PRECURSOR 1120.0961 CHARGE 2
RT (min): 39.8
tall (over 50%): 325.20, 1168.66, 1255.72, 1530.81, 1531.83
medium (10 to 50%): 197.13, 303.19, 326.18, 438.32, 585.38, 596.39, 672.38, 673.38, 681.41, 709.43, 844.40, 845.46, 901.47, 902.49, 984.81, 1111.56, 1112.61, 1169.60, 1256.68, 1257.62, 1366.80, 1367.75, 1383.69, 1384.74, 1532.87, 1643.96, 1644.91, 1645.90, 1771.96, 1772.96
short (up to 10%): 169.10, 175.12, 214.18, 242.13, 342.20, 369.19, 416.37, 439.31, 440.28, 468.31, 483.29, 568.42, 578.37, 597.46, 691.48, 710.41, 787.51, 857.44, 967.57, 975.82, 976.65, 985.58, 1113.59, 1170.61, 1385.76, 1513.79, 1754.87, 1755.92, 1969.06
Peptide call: TGLPVQIFQSGPLGGDQQIGAR - firm
Modifications: none
Elemental formula: C98H159N29O31
Mass error: +0.9 ppm
Cleavages seen: 15 of 21
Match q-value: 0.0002
Measured neutral mass: 2238.178 Da
Ions assigned:
| m/z | ion |
|---|---|
| 175.12 | y1 |
| 303.19 | y3 |
| 369.19 | b4 |
| 416.37 | y4 |
| 440.28 | a5 |
| 468.31 | b5 |
| 568.42 | a6 |
| 578.37 | b6-H2O |
| 596.39 | b6 |
| 597.46 | b6 13C |
| 672.38 | y6 |
| 673.38 | y6 13C |
| 681.41 | a7 |
| 691.48 | b7-H2O |
| 709.43 | b7 |
| 710.41 | b7 13C |
| 787.51 | y7 |
| 844.40 | y8 |
| 901.47 | y9 |
| 902.49 | y9 13C |
| 967.57 | b9-NH3 |
| 984.81 | y19^2+ |
| 1168.66 | y12 |
| 1169.60 | y12 13C |
| 1255.72 | y13 |
| 1256.68 | y13 13C |
| 1366.80 | y14-NH3 |
| 1367.75 | y14-NH3 13C |
| 1383.69 | y14 |
| 1384.74 | y14 13C |
| 1513.79 | y15-NH3 |
| 1530.81 | y15 |
| 1531.83 | y15 13C |
| 1643.96 | y16 |
| 1644.91 | y16 13C |
| 1754.87 | y17-NH3 |
| 1771.96 | y17 |
| 1772.96 | y17 13C |

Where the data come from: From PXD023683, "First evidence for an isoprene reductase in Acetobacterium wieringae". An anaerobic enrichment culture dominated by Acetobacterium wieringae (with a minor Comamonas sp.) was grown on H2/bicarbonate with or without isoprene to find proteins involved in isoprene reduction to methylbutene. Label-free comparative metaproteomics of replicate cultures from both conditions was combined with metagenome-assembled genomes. Digestion of the proteins employed trypsin. Fragmentation was carried out by HCD, with Orbitrap Fusion Lumos as the instrument. Expect fragment mass errors of up to 0.5 m/z.